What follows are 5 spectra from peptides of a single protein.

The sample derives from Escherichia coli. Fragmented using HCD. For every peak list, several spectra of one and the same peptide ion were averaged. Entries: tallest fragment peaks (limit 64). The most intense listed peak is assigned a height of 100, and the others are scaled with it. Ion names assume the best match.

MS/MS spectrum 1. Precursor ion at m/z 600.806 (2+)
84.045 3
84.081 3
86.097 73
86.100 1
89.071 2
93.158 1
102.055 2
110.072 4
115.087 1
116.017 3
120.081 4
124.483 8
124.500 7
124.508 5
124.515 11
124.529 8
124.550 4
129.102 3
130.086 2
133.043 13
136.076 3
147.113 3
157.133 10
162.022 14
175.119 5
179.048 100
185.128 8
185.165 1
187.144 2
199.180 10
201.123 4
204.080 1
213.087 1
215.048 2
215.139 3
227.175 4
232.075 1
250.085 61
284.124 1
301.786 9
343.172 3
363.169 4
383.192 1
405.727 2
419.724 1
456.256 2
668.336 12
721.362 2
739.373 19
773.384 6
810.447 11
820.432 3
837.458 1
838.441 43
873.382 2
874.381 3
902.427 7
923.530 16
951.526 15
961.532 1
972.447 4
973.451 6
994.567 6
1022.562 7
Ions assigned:
y1: 179.05
y2: 250.09
y3: 363.17
b3: 343.17
b4: 456.26
b6: 668.34
b7: 739.37
b8: 838.44
b8^2: 419.72
b9: 951.53
b10: 1022.56
y2-H2O: 232.08
b7-H2O: 721.36
b8-H2O: 820.43
a1: 102.06
a8: 810.45
a9: 923.53
a10: 994.57
int(IA-CO): 157.13
int(IA): 185.13
int(PD): 213.09
int(PDA): 284.12
int(PDAV): 383.19
E-H2O immonium: 84.05
L/I immonium: 86.10
C(cam) immonium: 133.04
Proposed sequence: EGRLPDAVIAC[Carbamidomethyl]
ID confidence: 0.99

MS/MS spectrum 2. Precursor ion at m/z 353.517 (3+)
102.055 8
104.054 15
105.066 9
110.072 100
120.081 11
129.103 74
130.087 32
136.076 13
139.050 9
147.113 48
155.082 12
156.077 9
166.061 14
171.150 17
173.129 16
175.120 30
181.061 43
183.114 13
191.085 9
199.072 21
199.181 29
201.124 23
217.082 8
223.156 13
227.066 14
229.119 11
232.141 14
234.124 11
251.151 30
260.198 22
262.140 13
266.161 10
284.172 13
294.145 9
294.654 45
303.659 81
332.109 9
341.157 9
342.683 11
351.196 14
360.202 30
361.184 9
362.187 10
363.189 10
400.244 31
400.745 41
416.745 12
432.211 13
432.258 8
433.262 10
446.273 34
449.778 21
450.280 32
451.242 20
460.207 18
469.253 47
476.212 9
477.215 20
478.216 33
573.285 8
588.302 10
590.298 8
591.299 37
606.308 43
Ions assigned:
y1: 147.11
y2: 284.17
y5: 469.25
y6: 606.31
y6^2: 303.66
y7^2: 360.20
y8^2: 416.75
b2: 227.07
b5: 590.30
y1-H2O: 129.10
y1-NH3: 130.09
y2-H2O: 266.16
a2: 199.07
H immonium: 110.07
Proposed sequence: E[Glu->pyro-Glu]DLLHGGAHK
ID confidence: 0.99

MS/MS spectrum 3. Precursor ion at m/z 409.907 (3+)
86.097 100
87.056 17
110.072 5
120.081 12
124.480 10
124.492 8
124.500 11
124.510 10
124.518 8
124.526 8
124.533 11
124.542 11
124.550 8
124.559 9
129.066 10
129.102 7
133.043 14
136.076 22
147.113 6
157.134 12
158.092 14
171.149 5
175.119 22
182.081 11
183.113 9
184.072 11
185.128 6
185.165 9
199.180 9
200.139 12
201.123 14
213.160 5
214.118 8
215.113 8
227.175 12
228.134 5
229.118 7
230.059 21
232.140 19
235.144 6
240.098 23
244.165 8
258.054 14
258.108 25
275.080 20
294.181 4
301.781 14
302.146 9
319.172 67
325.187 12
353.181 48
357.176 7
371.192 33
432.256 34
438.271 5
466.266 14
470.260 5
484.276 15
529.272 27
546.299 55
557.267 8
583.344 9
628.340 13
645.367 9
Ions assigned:
y1: 175.12
y2: 232.14
y3: 319.17
y4: 432.26
y5: 546.30
y6: 645.37
b2: 258.11
b3: 371.19
b4: 484.28
b5: 583.34
y1-NH3: 158.09
y2-NH3: 215.11
y3-NH3: 302.15
y5-NH3: 529.27
y6-NH3: 628.34
b2-H2O: 240.10
b3-H2O: 353.18
b4-H2O: 466.27
int(LS-H2O): 183.11
int(LV-CO): 185.17
int(LL-CO): 199.18
int(NL-CO): 200.14
int(LS): 201.12
int(LV): 213.16
int(VN): 214.12
int(LL): 227.18
int(NL): 228.13
L/I immonium: 86.10
N immonium: 87.06
Proposed sequence: EQLLVVNLSGR
ID confidence: 0.99

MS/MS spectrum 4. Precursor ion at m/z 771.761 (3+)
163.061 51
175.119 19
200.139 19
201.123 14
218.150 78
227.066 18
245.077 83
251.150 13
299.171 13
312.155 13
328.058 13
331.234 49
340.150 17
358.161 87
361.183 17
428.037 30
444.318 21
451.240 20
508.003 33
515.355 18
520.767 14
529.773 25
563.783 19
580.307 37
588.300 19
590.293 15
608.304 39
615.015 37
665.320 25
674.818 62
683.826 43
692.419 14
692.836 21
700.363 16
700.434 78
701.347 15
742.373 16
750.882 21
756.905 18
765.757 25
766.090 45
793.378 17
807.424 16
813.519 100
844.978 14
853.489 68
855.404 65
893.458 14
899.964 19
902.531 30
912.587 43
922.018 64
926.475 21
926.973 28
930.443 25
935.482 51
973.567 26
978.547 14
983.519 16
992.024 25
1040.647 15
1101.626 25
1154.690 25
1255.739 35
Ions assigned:
y2: 218.15
y3: 331.23
y4: 444.32
y5: 515.36
y7: 700.43
y8: 813.52
y9: 912.59
y10: 1040.65
y11: 1154.69
y12: 1255.74
y13^2: 692.42
y17^2: 853.49
y18^2: 922.02
b2: 245.08
b3: 358.16
b5: 608.30
b6: 665.32
b8: 793.38
b9: 930.44
b10^2: 529.77
b13^2: 701.35
b14^2: 750.88
b15^2: 807.42
b17^2: 899.96
b18^2: 935.48
b19^2: 992.02
y2-H2O: 200.14
y2-NH3: 201.12
y17-NH3^2: 844.98
b2-H2O: 227.07
b3-H2O: 340.15
b5-H2O: 590.29
b10-H2O^2: 520.77
b13-NH3^2: 692.84
b14-NH3^2: 742.37
b18-H2O^2: 926.48
b18-NH3^2: 926.97
b19-NH3^2: 983.52
a5: 580.31
precursor-H2O^3: 765.76
precursor-NH3^3: 766.09
int(LH): 251.15
int(LGQ): 299.17
Proposed sequence: EDLLHGGAHKTNQVLGQALLAK
ID confidence: 0.99

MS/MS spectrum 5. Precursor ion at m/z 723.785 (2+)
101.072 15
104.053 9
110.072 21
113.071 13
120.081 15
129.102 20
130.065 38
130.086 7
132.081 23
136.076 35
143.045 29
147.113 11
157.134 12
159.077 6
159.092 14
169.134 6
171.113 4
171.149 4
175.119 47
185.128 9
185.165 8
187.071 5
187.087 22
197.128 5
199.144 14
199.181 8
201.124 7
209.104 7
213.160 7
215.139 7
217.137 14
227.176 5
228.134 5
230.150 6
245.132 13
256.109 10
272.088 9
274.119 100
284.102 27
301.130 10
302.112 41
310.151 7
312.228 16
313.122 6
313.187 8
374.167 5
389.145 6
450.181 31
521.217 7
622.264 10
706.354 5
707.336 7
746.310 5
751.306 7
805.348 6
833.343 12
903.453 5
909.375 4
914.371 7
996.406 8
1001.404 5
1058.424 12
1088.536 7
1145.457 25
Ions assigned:
y2: 313.12
y3: 450.18
y4: 521.22
y5: 622.26
y6: 751.31
y7: 914.37
y8: 1001.40
y9: 1058.42
y10: 1145.46
b2: 302.11
b3: 389.15
b2-H2O: 284.10
a2: 274.12
int(AH): 209.10
int(HY): 301.13
int(TAH): 310.15
M immonium: 104.05
H immonium: 110.07
Y immonium: 136.08
W immonium: 159.09
Proposed sequence: DWSGSYETAHYM
ID confidence: 0.99

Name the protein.
Tryptophan synthase beta chain (trpB, P0A879).

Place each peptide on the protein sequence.
EDLLHGGAHK (78-87), EDLLHGGAHKTNQVLGQALLAK (78-99), DWSGSYETAHYM (176-187), EGRLPDAVIAC (220-230), EQLLVVNLSGR (369-379).

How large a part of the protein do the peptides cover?
The peptides include 56 of the 397 residues of the protein (14%).